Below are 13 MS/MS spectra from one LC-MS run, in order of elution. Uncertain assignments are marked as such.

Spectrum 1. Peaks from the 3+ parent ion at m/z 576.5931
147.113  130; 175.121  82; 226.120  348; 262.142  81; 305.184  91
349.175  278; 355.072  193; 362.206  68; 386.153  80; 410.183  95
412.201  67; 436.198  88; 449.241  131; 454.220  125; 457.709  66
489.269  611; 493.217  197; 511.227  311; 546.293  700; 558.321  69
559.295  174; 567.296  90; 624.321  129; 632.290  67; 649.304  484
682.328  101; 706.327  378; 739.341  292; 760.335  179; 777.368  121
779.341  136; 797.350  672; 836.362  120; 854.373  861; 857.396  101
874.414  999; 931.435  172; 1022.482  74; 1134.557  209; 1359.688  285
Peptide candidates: no confident match
Observed mass: 1726.757 Da

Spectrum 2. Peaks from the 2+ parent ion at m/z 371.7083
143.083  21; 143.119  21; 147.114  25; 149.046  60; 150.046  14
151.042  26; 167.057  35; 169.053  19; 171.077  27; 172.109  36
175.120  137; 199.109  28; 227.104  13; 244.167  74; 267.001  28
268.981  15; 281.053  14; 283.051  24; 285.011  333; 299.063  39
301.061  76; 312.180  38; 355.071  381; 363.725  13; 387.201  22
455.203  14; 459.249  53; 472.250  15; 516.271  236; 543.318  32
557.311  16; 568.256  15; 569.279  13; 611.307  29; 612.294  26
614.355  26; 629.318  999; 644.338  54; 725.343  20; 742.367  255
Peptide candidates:
* [Carbamidomethyl]-AAEGIPK [40%]
Observed mass: 741.402 Da
Peak annotations: 244.167 y2; 172.109 a2; 543.318 y5; 614.355 y6; 147.114 y1

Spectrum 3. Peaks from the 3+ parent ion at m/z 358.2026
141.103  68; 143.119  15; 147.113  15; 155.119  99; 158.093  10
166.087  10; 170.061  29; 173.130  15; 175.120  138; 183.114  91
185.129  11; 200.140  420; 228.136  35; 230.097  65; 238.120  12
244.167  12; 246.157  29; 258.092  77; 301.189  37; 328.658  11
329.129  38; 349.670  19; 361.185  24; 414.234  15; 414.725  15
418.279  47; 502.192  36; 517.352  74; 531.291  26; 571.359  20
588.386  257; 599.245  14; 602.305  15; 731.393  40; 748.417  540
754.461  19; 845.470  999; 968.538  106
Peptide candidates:
* NIPC[Carbamidomethyl]AVTK[Methyl]R [90%]
Elemental formula: C45H81N15O13S; Calculated mass: 1071.5859 Da; Explained intensity: 80%; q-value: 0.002; Source protein: Complement component C6 (C6, P13671); Observed mass: 1071.586 Da
Peak annotations: 845.470 y7; 748.417 y6; 200.140 a2; 588.386 y5; 175.120 y1; 258.092 int PC[Carbamidomethyl]; 517.352 y4; 230.097 int PC[Carbamidomethyl]-CO; 418.279 y3; 731.393 y6-NH3; 329.129 int PC[Carbamidomethyl]A; 228.136 b2; 571.359 y5-NH3; 414.234 y7-H2O²⁺; 414.725 y7-NH3²⁺; 244.167 int TK[Methyl]; 158.093 y1-NH3

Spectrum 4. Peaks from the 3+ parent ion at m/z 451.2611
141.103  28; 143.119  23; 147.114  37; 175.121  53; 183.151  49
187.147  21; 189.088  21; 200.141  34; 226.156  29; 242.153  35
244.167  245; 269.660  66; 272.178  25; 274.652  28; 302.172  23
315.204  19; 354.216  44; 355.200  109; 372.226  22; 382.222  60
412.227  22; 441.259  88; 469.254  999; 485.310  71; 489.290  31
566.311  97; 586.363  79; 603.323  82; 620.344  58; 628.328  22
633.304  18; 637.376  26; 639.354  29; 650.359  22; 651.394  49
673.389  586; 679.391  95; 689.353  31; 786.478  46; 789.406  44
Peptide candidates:
* [Carbamidomethyl]-RPASPISTIQPK [70%]
Observed mass: 1350.761 Da
Peak annotations: 469.254 b4; 673.389 y6; 244.167 y2; 355.200 y3-NH3; 566.311 b5; 679.391 b6; 441.259 a4; 586.363 y5; 485.310 y4; 382.222 b3; 651.394 a6; 786.478 y7; 354.216 y3-H2O; 147.114 y1; 242.153 int IQ; 226.156 y2-H2O; 274.652 b5-H2O²⁺; 302.172 int IST; 372.226 y3; 189.088 int ST

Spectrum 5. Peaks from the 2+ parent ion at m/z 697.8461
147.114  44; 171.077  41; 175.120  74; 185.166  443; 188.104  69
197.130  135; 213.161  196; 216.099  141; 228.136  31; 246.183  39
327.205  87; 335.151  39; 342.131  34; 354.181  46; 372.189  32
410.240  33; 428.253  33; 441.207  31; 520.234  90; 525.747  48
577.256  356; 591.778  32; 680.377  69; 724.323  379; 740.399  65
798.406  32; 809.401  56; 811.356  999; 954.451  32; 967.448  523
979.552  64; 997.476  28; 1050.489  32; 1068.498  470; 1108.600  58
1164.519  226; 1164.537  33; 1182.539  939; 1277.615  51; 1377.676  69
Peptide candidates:
* VINTK[Formyl]SFGGQC[Carbamidomethyl]R [90%]
Elemental formula: C58H95N19O19S; Calculated mass: 1393.6772 Da; Explained intensity: 87%; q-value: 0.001; Source protein: Complement component C7 (C7, P10643); Observed mass: 1393.678 Da
Peak annotations: 811.356 y7; 1182.539 y10; 967.448 y8; 1068.498 y9; 185.166 a2; 724.323 y6; 577.256 y5; 1164.519 y10-H2O; 213.161 b2; 216.099 int NT; 520.234 y4; 327.205 b3; 175.120 y1; 188.104 int NT-CO; 1277.615 y11-H2O; 525.747 y9-H2O²⁺; 354.181 int NTK[Formyl]-H2O; 335.151 y2; 428.253 b4; 410.240 b4-H2O; 1050.489 y9-H2O; 372.189 int NTK[Formyl]; 591.778 y10²⁺; 228.136 int IN

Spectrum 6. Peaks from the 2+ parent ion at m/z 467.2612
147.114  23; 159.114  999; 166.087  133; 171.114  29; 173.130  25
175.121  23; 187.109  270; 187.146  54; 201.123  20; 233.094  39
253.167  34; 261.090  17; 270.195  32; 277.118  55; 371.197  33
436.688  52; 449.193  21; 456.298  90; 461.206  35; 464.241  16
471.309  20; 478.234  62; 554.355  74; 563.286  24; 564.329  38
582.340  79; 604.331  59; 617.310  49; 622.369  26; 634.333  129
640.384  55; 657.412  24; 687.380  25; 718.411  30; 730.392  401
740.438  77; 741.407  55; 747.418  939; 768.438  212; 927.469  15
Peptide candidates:
* SVLRPSQF [99%]
Elemental formula: C42H68N12O12; Calculated mass: 932.5080 Da; Explained intensity: 79%; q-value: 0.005; Source protein: Complement component C6 (C6, P13671); Observed mass: 932.508 Da; Termini: one end was not made by the enzyme
Peak annotations: 159.114 a2; 747.418 y6; 730.392 y6-NH3; 187.109 b2; 768.438 b7; 166.087 y1; 634.333 y5; 456.298 b4; 478.234 y4; 640.384 b6; 277.118 y2-NH3; 617.310 y5-NH3; 461.206 y4-NH3; 270.195 int LR; 622.369 b6-H2O

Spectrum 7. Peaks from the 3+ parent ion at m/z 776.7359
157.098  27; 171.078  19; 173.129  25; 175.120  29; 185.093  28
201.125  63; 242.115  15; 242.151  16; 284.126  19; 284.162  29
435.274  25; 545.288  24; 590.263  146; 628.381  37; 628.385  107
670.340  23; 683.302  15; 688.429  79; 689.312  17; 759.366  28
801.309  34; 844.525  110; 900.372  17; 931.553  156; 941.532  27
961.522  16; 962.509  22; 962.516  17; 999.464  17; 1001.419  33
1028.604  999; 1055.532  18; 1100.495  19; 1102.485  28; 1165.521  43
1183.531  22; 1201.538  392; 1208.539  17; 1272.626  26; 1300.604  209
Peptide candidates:
* VTTVASHTSDSDVPSGVTE[Methyl]VVVK [25%]
* VTTVASHTSDSDVPSGVTEVVVK[Methyl] [10%]
Positional isomers that this scan does not fully resolve.
Observed mass: 2327.186 Da
Peak annotations for the leading candidate: 1028.604 y10; 1201.538 b12; 1300.604 b13; 931.553 y9; 844.525 y8; 688.429 y6; 201.125 b2; 284.162 b3-H2O; 185.093 int PS; 157.098 int GV; 173.129 y3²⁺; 1183.531 b12-H2O; 1055.532 y21-H2O²⁺; 242.115 int PSG

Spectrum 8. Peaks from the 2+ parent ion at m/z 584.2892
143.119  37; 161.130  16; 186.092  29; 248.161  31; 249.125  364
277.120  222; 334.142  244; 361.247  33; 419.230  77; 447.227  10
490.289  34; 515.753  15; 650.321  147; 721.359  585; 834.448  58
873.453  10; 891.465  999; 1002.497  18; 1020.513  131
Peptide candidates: none found
Observed mass: 1166.564 Da

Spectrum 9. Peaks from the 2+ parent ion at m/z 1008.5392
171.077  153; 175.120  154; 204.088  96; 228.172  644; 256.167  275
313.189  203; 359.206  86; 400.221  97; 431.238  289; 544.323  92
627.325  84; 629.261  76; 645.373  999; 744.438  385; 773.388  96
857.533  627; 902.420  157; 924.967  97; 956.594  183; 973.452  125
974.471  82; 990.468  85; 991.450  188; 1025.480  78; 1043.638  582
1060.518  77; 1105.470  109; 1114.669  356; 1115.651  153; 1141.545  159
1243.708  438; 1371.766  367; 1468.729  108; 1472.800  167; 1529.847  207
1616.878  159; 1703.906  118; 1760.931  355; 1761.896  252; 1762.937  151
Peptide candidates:
* [Carbamidomethyl]-VVGSSGTQEASVLVTIQQR [55%]
Observed mass: 2015.064 Da
Peak annotations: 645.373 y5; 228.172 a2; 857.533 y7; 1043.638 y9; 1243.708 y11; 744.438 y6; 1371.766 y12; 1114.669 y10; 1760.931 y17; 431.238 y3; 256.167 b2; 1529.847 y14; 313.189 b3; 956.594 y8; 1472.800 y13; 1141.545 b12-H2O; 1616.878 y15; 902.420 b9; 175.120 y1; 973.452 b10; 1703.906 y16; 400.221 b4; 773.388 b8; 544.323 y4; 627.325 b7-H2O; 1060.518 b11

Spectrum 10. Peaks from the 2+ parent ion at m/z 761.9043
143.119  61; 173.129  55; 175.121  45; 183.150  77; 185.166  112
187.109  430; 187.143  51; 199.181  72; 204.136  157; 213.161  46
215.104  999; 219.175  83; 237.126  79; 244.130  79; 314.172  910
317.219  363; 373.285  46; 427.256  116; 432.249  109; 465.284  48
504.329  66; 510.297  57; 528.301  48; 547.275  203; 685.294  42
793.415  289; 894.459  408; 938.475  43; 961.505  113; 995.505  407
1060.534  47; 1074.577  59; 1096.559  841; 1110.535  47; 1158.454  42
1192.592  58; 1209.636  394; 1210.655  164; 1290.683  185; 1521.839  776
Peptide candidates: unassigned
Observed mass: 1521.794 Da

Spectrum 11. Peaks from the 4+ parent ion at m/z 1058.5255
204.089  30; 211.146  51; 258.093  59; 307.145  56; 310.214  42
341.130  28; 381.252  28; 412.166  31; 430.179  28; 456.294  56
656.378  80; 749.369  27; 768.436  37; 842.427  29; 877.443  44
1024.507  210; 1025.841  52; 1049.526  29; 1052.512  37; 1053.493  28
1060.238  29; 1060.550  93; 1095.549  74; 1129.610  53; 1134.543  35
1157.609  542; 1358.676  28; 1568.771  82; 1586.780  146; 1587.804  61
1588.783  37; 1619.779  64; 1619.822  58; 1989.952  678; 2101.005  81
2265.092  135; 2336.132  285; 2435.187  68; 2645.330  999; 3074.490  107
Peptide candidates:
* SVLRPSQFGGQPC[Carbamidomethyl]TAPLVAFQPC[Carbamidomethyl]IPSK[Acetyl]LC[Carbamidomethyl]KIEEADC[Carbamidomethyl]K [20%]
* SVLRPSQFGGQPC[Carbamidomethyl]TAPLVAFQPC[Carbamidomethyl]IPSKLC[Carbamidomethyl]K[Acetyl]IEEADC[Carbamidomethyl]K [15%]
Positional isomers that this scan does not fully resolve.
Observed mass: 4230.073 Da
Peak annotations for the leading candidate: 2645.330 y22; 1989.952 y16; 1157.609 b11; 2336.132 y19; 1586.780 b15; 2265.092 y18; 3074.490 y26; 1568.771 b15-H2O; 2101.005 y17-NH3; 656.378 int PLVAFQ; 2435.187 y20; 1619.779 y13; 258.093 int PC[Carbamidomethyl]; 456.294 b4; 307.145 y2; 1129.610 a11; 211.146 int PL; 310.214 int PLV; 768.436 b7; 842.427 b16²⁺; 1358.676 y23²⁺; 381.252 int APLV; 430.179 int PC[Carbamidomethyl]TA; 749.369 b14-H2O²⁺

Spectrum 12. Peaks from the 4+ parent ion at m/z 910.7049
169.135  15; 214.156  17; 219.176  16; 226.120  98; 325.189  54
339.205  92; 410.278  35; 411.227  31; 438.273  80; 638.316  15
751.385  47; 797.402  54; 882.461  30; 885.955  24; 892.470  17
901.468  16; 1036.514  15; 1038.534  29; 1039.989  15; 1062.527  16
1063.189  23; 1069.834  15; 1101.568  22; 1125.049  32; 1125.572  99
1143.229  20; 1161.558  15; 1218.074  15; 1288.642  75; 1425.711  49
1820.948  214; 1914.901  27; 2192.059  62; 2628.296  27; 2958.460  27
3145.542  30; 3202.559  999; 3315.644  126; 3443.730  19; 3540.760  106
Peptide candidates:
* VPQIPFGSSVH[Carbamidomethyl]IEPYTELYHYSTSVITSSSTR [20%]
* VPQIPFGSSVHIEPYTE[Carbamidomethyl]LYHYSTSVITSSSTR [10%]
Positional isomers that this scan does not fully resolve.
Observed mass: 3638.790 Da
Peak annotations for the leading candidate: 3202.559 y28; 3315.644 y29; 3540.760 y31; 1125.572 y11; 226.120 int PQ; 339.205 int PQI; 438.273 b4; 1288.642 y12; 2192.059 y19; 325.189 b3; 1425.711 y13; 751.385 y7; 410.278 a4; 1038.534 y10; 1914.901 y17-NH3; 2958.460 y26; 2628.296 y22; 3443.730 y30; 638.316 y6; 169.135 a2

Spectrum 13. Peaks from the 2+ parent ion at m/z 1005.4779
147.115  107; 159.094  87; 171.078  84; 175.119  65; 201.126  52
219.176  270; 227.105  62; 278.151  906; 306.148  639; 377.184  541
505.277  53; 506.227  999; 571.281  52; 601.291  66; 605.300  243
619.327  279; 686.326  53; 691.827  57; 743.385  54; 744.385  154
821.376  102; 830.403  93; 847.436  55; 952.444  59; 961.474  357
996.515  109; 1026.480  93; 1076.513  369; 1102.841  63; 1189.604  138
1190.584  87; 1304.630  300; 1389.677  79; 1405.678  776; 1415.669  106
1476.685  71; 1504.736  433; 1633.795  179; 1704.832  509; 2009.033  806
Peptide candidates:
* [Carbamidomethyl]-TFAEVTDLDNEVNNMLK [55%]
Observed mass: 2008.941 Da
Peak annotations: 506.227 b4; 278.151 a2; 1405.678 y12; 306.148 b2; 377.184 b3; 1704.832 y15; 1504.736 y13; 1076.513 y9; 961.474 y8; 1304.630 y11; 619.327 y5; 605.300 b5; 1633.795 y14; 1189.604 y10; 147.115 y1; 821.376 b7; 830.403 y7-NH3; 847.436 y7; 505.277 y4; 201.126 int VT

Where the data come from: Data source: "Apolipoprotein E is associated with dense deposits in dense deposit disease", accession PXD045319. Biological source: Homo sapiens. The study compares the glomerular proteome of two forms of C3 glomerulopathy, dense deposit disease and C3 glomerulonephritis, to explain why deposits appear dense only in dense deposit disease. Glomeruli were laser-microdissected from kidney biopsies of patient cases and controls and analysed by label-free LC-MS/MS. The sample: material: laser-microdissected glomeruli (FFPE kidney biopsy); clinical group: dense deposit disease. Digest: trypsin.